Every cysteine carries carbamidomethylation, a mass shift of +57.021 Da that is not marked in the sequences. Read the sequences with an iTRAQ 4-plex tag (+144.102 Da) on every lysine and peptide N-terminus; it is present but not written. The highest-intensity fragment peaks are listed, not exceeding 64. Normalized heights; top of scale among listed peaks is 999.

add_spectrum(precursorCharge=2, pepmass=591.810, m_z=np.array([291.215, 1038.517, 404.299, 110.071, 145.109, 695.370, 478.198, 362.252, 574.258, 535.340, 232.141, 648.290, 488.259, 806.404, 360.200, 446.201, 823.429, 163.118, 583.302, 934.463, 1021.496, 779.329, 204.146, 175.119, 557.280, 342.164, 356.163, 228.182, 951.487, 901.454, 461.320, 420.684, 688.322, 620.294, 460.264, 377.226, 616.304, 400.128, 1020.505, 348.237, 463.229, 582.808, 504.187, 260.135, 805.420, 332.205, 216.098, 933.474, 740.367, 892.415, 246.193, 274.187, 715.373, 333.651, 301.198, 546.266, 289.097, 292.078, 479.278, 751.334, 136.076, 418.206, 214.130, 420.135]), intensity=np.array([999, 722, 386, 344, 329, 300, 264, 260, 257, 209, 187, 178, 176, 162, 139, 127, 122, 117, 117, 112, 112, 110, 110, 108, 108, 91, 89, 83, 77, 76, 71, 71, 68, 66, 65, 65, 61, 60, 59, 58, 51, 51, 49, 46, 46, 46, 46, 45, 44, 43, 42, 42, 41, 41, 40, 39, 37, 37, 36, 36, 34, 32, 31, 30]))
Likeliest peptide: SQQCMLK (very high, 99%)
Modifications: only the fixed ones | Formula: C43[13C]6H87N13[15N]2O14S2 | Theoretical neutral mass: 1181.6140 Da | Share of listed intensity explained: 51% | Cleavages seen: 6 of 6 | Source protein: Acrosomal protein SP-10 (Acrv1, P50289) | Protein positions: 210-216 | Neutral mass: 1181.605 Da | Specificity: one end was not made by the enzyme | Residues the ladder does not order: none
Peak labels: y1 (291.215), y2 (404.299), y3 (535.340), y4 (695.370), y5 (823.429), y6 (951.487), b1 (232.141), b2 (360.200), b3 (488.259), b4 (648.290), b5 (779.329), b6 (892.415), y1-17 (274.187), y5-17 (806.404), y6-17 (934.463), a1 (204.146), a2 (332.205), a3 (460.264), a4 (620.294), a5 (751.334), p-18^2 (582.808), p-17^2 (583.302), int QC (289.097), int CM (292.078), int QCM (420.135), cleaved tag (145.109)

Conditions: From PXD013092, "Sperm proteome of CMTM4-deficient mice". The sample material stems from Mus musculus. Cmtm4 knockout mice made by CRISPR-Cas9 show male infertility. Sperm proteins from pooled knockout and wild-type mice were compared by iTRAQ-labelled quantitative proteomics. Conditions of this sample: material: sperm; itraq mix: Cmtm4 knockout and wild type. Digest: trypsin. The data come from Q Exactive.